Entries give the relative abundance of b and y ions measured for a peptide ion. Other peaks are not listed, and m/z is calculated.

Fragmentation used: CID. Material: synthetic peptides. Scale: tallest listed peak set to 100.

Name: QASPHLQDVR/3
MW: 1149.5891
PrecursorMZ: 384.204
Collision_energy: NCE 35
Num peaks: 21
137.597 1 y2++
175.119 1 y1
195.111 1 y3++
200.103 4 b2
259.140 1 y4++
274.187 100 y2
287.135 1 b3
315.682 8 y5++
317.669 22 b6++
384.188 1 b4
384.212 1 y6++
389.214 5 y3
432.738 89 y7++
439.212 42 b8++
476.254 37 y8++
488.746 1 b9++
511.773 6 y9++
517.273 3 y4
521.247 1 b5
630.357 3 y5
634.331 1 b6

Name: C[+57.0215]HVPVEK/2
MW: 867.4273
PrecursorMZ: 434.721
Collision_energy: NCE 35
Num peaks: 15
147.113 10 y1
276.155 10 y2
286.176 1 y5++
297.147 20 b5++
298.097 53 b2
354.706 24 y6++
361.668 3 b6++
375.224 5 y3
397.165 63 b3
472.277 100 y4
494.218 1 b4
571.345 69 y5
593.286 11 b5
708.404 5 y6
722.329 21 b6

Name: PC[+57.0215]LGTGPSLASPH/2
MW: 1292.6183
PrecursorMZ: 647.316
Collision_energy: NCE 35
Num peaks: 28
253.130 38 y2
258.091 52 b2
306.161 1 y6++
340.162 27 y3
371.175 36 b3
383.198 1 y8++
411.199 20 y4
428.196 12 b4
433.722 1 y9++
462.233 1 y10++
518.775 3 y11++
524.283 17 y5
529.244 19 b5
586.265 7 b6
598.790 18 y12++
611.315 6 y6
683.318 1 b7
708.367 46 y7
765.389 75 y8
770.350 4 b8
866.437 41 y9
883.434 12 b9
923.458 100 y10
954.471 25 b10
1036.542 85 y11
1041.503 31 b11
1138.556 8 b12
1196.573 5 y12

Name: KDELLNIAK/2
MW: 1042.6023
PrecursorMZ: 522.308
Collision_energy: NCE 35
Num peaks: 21
147.113 1 y1
218.150 9 y2
244.129 7 b2
300.174 1 b5++
331.234 4 y3
357.195 2 b6++
373.172 3 b3
400.747 1 y7++
413.737 1 b7++
445.277 13 y4
449.256 1 b8++
458.261 1 y8++
486.256 3 b4
558.361 17 y5
599.340 5 b5
671.445 17 y6
713.383 8 b6
800.488 33 y7
826.467 14 b7
897.504 25 b8
915.515 100 y8

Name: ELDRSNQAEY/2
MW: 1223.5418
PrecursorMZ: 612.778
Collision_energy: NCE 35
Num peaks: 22
182.081 8 y1
243.134 2 b2
301.151 1 b5++
311.124 10 y2
358.161 1 b3
358.172 1 b6++
382.161 10 y3
422.201 4 b7++
457.720 11 b8++
510.219 3 y4
522.241 100 b9++
548.257 1 y9++
601.294 2 b5
624.262 1 y5
711.294 2 y6
715.337 6 b6
843.396 26 b7
867.396 2 y7
914.433 41 b8
982.422 4 y8
1043.475 23 b9
1095.506 1 y9

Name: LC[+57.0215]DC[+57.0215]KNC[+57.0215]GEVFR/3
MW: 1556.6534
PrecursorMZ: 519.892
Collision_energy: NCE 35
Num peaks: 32
175.119 3 y1
211.132 1 y3++
274.122 16 b2
304.164 1 y5++
322.187 4 y2
339.141 1 b5++
384.179 3 y6++
389.149 6 b3
396.162 3 b6++
421.256 12 y3
441.200 37 y7++
476.178 13 b7++
504.688 5 b8++
505.248 9 y8++
549.180 2 b4
550.298 6 y4
569.210 5 b9++
585.263 22 y9++
607.320 15 y5
618.744 2 b10++
642.777 100 y10++
677.275 4 b5
722.792 37 y11++
767.350 5 y6
791.317 2 b6
881.393 4 y7
951.348 1 b7
1008.370 1 b8
1009.488 1 y8
1137.412 1 b9
1169.519 1 y9
1284.546 1 y10

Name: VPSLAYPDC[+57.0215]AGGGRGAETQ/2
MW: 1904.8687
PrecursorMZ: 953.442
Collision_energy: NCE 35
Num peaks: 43
284.160 1 b3
377.167 1 y3
397.245 2 b4
448.204 1 y4
452.218 1 y10++
468.282 7 b5
505.225 1 y5
532.233 7 y11++
631.345 18 b6
638.273 8 y13++
661.326 1 y6
701.333 1 b14++
718.348 3 y7
719.804 8 y14++
728.398 3 b7
755.323 1 y15++
765.362 5 b16++
775.369 4 y8
811.865 4 y16++
829.883 6 b17++
832.391 12 y9
843.425 11 b8
855.381 3 y17++
880.407 10 b18++
903.428 13 y10
903.907 13 y18++
1003.455 2 b9
1063.458 15 y11
1074.492 4 b10
1131.514 1 b11
1178.485 5 y12
1188.535 2 b12
1245.557 1 b13
1275.538 100 y13
1401.658 2 b14
1438.602 22 y14
1458.679 1 b15
1509.639 7 y15
1529.717 2 b16
1622.723 1 y16
1658.759 1 b17
1709.755 2 y17
1759.807 1 b18

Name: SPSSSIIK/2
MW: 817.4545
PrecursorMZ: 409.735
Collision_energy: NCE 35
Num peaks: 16
147.113 7 y1
185.092 48 b2
230.660 1 y4++
260.197 4 y2
272.124 4 b3
317.692 4 y6++
359.156 6 b4
366.219 81 y7++
373.281 2 y3
446.188 1 b5
460.313 9 y4
547.345 13 y5
559.272 4 b6
634.377 100 y6
672.356 7 b7
731.430 8 y7

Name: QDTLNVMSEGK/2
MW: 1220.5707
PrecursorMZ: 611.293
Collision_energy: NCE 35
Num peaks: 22
204.134 28 y2
244.093 17 b2
276.128 2 y5++
325.663 1 y6++
333.177 10 y3
345.140 7 b3
420.209 53 y4
439.226 8 y8++
458.225 15 b4
547.263 30 y10++
551.249 100 y5
572.267 16 b5
650.318 44 y6
671.336 7 b6
764.361 57 y7
802.376 11 b7
877.445 20 y8
889.408 4 b8
978.492 35 y9
1018.451 10 b9
1075.472 19 b10
1093.519 9 y10

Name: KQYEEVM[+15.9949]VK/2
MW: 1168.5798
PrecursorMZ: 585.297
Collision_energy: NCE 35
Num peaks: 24
246.181 8 y2
246.646 8 y4++
257.161 8 b2
275.137 3 b4++
311.167 1 y5++
339.658 1 b5++
375.689 2 y6++
389.193 1 b6++
393.217 19 y3
420.224 5 b3
457.220 1 y7++
462.710 4 b7++
492.285 29 y4
512.244 69 b8++
521.250 10 y8++
549.267 6 b4
621.328 25 y5
678.309 11 b5
750.370 30 y6
777.378 9 b6
913.434 100 y7
924.413 10 b7
1023.482 27 b8
1041.492 75 y8

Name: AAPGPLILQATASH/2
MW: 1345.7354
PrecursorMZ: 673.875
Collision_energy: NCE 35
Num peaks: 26
240.134 1 b3
243.109 1 y2
297.156 1 b4
314.146 1 y3
394.208 1 b5
415.194 1 y4
486.231 1 y5
507.293 1 b6
525.801 1 y10++
554.311 1 y11++
602.838 100 y12++
614.289 1 y6
620.377 1 b7
638.356 1 y13++
727.373 2 y7
733.461 1 b8
840.457 1 y8
861.519 1 b9
932.556 1 b10
953.541 1 y9
1033.604 1 b11
1050.594 1 y10
1104.641 1 b12
1107.616 1 y11
1191.673 1 b13
1204.668 1 y12

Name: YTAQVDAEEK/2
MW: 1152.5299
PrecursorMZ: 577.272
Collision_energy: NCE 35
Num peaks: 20
265.118 34 b2
276.155 7 y2
296.135 1 y5++
336.155 2 b3
405.198 4 y3
409.698 2 y7++
445.217 15 y8++
464.214 13 b4
476.235 13 y4
495.741 4 y9++
563.282 11 b5
591.262 44 y5
678.309 6 b6
690.330 53 y6
749.346 2 b7
818.389 36 y7
878.389 6 b8
889.426 100 y8
990.474 11 y9
1007.432 3 b9

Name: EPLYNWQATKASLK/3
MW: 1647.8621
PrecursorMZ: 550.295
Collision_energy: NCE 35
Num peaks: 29
227.103 1 b2
260.197 1 y2
273.684 2 y5++
324.208 3 y6++
340.187 1 b3
347.229 1 y3
359.727 8 y7++
418.266 2 y4
423.756 17 y8++
503.250 1 b4
516.795 44 y9++
546.361 1 y5
573.817 76 y10++
616.309 1 b10++
617.293 1 b5
647.409 2 y6
651.828 1 b11++
655.349 100 y11++
695.344 1 b12++
711.891 66 y12++
718.446 1 y7
751.886 1 b13++
760.417 1 y13++
803.372 1 b6
846.504 1 y8
931.431 1 b7
1002.468 1 b8
1103.516 1 b9
1146.627 1 y10